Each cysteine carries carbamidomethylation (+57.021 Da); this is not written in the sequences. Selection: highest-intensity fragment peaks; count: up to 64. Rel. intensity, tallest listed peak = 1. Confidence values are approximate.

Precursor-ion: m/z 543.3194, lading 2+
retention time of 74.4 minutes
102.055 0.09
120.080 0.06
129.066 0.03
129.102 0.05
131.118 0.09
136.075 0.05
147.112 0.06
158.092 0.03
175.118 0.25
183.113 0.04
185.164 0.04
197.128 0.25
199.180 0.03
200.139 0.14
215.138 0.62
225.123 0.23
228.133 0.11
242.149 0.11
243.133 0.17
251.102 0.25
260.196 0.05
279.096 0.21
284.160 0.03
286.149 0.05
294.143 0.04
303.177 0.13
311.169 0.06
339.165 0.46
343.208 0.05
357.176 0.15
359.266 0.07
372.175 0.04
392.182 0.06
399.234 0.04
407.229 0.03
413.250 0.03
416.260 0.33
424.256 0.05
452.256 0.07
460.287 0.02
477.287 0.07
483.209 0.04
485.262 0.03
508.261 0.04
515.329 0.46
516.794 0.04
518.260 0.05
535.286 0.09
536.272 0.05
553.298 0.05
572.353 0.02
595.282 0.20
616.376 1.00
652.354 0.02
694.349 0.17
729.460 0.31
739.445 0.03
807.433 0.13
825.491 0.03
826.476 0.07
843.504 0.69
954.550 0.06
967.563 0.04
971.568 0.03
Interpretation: ELNLTVLQR
Estimated confidence: 0.99
Mods: none | Formula: C47H84N14O15 | Calculated monoisotopic mass: 1084.6241 Da | Matched intensity: 66% | Bond coverage: 7 of 8 | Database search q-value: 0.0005 | Source protein: WH1 domain-containing protein (AXG93_1200s1480, A0A176WM05) | Protein positions: 18-26 | Species: Marchantia polymorpha | Order not fixed by the main ion series: E1-L2
Identified fragments: {"a(1)": 102.055, "y(1)-NH3": 158.092, "y(1)": 175.118, "LN-CO internal": 200.139, "a(2)": 215.138, "b(2)-H2O": 225.123, "LN internal": 228.133, "LQ internal": 242.149, "b(2)": 243.133, "y(2)-NH3": 286.149, "y(2)": 303.177, "b(3)-H2O": 339.165, "b(3)": 357.176, "y(3)-NH3": 399.234, "y(7)-H2O^2": 413.250, "y(3)": 416.260, "y(4)": 515.329, "b(5)-H2O": 553.298, "y(5)": 616.376, "y(6)": 729.460, "y(7)-H2O": 825.491, "y(7)-NH3": 826.476, "y(7)": 843.504}

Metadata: Sampled organism(s): Marchantia polymorpha. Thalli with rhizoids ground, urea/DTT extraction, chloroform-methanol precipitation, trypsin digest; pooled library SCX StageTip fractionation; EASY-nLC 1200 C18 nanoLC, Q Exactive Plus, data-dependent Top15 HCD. Sample details: run type: fraction series; material: thallus with rhizoids; pooled conditions: Tak-1, Tak-2, Mpfer-1, Mpmri-1; extract: strong cation exchange fractionation; fraction: SCX fraction 5. Peptides were produced with trypsin as the protease. Acquisition: HCD on Q Exactive Plus.